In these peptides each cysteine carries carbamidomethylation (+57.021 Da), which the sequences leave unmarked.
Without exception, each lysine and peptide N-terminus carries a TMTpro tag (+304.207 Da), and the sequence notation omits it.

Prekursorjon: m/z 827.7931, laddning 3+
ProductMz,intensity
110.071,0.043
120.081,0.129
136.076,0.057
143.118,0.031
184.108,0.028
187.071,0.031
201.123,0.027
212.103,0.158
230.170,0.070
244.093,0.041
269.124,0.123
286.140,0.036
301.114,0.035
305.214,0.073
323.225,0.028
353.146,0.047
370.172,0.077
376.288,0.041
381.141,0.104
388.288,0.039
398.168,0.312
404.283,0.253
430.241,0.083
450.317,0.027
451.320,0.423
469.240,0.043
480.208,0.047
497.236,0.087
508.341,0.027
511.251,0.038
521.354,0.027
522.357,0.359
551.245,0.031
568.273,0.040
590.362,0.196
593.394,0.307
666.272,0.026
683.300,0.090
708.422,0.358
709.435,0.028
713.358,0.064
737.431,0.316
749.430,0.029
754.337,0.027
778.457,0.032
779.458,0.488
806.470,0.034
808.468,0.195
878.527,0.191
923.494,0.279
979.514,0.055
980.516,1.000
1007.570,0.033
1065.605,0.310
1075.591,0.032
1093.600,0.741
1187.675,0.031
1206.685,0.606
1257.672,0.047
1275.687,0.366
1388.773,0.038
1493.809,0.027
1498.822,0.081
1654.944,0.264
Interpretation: VWFADGILPNGEVADAAK 0.99
PTMs: only the fixed ones | Intensity explained: 83% | From protein: Zinc finger FYVE domain-containing protein (Zfyve9, A6JYW0) | Protein positions: 801-818 | Observed mass: 2480.357 Da | Residues the ladder does not order: P9-G11
Interpreted peaks: 980.52 is b6; 1093.60 is b7; 1206.69 is b8; 779.46 is y5; 451.32 is y1; 1275.69 is y10; 522.36 is y2; 708.42 is y4; 737.43 is b3; 398.17 is int. PNGE; 1065.61 is a7; 593.39 is y3; 923.49 is b5; 404.28 is b1; 590.36 is b2; 808.47 is b4; 878.53 is y6; 212.10 is int. PN; 120.08 is imm F; 269.12 is int. PNG; 497.24 is int. PNGEV; 305.21 is tag ion; 1257.67 is y10-H2O; 376.29 is a1; 244.09 is int. ADG; 568.27 is int. PNGEVA; 1388.77 is y11; 286.14 is int. DGI; 301.11 is int. NGE; 1007.57 is y7; 1075.59 is b7-H2O; 187.07 is int. AD; 184.11 is int. PN-CO; 709.44 is a3

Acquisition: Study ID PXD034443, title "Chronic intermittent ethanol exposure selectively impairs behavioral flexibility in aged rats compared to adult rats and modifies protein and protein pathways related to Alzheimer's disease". Sample: Rattus norvegicus. Recorded for this sample: material: hippocampus; time: young adult (8 weeks old at start); tmt mix: ethanol gavage and water gavage rats; fraction: 8. Cleavage enzyme: trypsin. Recorded on Q Exactive HF.